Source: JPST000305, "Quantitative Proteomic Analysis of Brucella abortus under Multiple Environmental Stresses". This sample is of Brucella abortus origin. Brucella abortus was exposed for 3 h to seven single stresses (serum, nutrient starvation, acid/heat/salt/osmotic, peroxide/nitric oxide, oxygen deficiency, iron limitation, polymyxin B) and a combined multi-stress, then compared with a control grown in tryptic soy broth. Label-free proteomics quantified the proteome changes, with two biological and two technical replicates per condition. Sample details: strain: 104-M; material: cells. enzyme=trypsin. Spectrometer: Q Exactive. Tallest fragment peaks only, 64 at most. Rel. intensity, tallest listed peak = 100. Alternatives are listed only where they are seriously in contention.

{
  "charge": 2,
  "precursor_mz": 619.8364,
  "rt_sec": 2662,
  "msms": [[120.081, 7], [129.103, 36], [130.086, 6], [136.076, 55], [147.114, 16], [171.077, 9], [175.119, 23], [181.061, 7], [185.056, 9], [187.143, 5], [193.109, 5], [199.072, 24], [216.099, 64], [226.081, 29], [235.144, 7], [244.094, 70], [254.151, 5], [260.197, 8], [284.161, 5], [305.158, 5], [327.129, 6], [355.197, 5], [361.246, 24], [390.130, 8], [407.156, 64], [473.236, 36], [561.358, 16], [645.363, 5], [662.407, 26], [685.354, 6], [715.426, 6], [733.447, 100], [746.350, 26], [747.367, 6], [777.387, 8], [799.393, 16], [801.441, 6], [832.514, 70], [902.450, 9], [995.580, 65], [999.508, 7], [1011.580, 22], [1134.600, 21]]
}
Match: NEYVATSITLK
Match probability: 0.99
Other possibilities: none
Modified residues: none
Formula: C55H91N13O19
Explained intensity: 69%
Bond coverage: 8 of 10
From protein: AcrB/AcrD/AcrF multidrug efflux protein (BruAb1_1094, Q57D49)
Position in protein: 221-231
Measured neutral mass: 1237.658 Da
Explained peaks:
* 129.103 = y1-H2O
* 130.086 = y1-NH3
* 136.076 = imm Y
* 147.114 = y1
* 216.099 = a2
* 226.081 = b2-H2O
* 244.094 = b2
* 260.197 = y2
* 361.246 = y3
* 390.130 = b3-NH3
* 407.156 = b3
* 561.358 = y5
* 662.407 = y6
* 733.447 = y7
* 832.514 = y8
* 995.580 = y9
Probable second peptide in the scan: NKAEEINVTIAAMPNDK, charge 3, m/z 619.99; its peaks: y4 473.236, b6 685.354, y7 746.350, b7 799.393, b9 999.508